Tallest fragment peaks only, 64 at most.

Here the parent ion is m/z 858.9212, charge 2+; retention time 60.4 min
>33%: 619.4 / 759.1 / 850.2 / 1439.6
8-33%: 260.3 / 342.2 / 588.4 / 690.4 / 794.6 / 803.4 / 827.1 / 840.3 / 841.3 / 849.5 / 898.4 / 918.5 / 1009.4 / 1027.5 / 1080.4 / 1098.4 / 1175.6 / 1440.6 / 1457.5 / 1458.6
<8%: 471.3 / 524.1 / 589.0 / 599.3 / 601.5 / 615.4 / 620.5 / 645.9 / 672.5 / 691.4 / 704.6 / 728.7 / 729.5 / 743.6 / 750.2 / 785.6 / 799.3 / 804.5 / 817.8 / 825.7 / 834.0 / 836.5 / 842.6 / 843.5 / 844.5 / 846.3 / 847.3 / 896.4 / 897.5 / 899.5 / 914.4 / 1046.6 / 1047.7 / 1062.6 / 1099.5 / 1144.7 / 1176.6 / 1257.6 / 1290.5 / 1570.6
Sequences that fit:
- EAPEDEKDIAPFDLK [99%]
Modifications: none; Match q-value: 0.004; Measured neutral mass: 1715.828 Da
Peak labels: y2 at 260.3, y5 at 619.4, y6 at 690.4, y7 at 803.4, y8 at 918.5, y9 at 1046.6, y10 at 1175.6, y10 2+ at 588.4, y11 at 1290.5, y11 2+ at 645.9, y13 2+ at 759.1, y14 2+ at 794.6, b7 at 799.3, b8 at 914.4, b9 at 1027.5, b10 at 1098.4, b13 at 1457.5, b14 at 1570.6, y6-H2O at 672.5, b8-H2O at 896.4, b9-H2O at 1009.4, b10-H2O at 1080.4, b13-H2O at 1439.6, prec-H2O 2+ at 850.2, y5 13C at 620.5, y6 13C at 691.4, y7 13C at 804.5, y9 13C at 1047.7, b10 13C at 1099.5, y10 13C at 1176.6, b13 13C at 1458.6

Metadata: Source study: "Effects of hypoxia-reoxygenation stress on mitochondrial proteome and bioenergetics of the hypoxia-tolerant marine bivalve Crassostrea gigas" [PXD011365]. Organism: Magallana gigas. enzyme=trypsin. Peptide fragmentation: CID. Expect fragment mass errors of up to 0.5 m/z.